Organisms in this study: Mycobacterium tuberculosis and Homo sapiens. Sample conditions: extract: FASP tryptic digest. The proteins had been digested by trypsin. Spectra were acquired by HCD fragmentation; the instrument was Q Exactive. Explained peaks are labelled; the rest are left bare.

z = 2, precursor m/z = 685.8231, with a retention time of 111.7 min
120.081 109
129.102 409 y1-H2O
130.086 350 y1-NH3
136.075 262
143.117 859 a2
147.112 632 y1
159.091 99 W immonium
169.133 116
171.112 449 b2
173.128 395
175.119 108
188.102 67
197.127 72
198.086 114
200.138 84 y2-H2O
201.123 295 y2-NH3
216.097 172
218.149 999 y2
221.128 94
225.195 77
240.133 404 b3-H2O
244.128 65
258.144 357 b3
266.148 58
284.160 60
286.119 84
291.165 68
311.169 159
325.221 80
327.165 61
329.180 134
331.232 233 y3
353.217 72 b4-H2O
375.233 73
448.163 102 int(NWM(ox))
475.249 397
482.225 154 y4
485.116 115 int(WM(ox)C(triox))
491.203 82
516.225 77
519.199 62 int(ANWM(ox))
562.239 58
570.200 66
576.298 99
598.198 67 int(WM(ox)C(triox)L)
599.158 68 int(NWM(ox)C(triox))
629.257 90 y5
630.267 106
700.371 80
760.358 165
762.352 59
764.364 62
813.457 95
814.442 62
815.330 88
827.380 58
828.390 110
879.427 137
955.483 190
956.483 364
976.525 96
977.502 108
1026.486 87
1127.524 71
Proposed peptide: GISLANWM(ox)C(triox)LAK (0.85); alternatively another sequence or form (0.15)
Mods: oxidation on M8 and trioxidation on C9; Elemental formula: C58H95N15O19S2; Error: -3.9 ppm; Share of listed intensity explained: 53%; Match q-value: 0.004; From protein: Lysozyme C (LYZ, P61626); Position in protein: 40-51; Neutral mass: 1369.632 Da; Order not shown by the fragments: G1-I2, L4-W7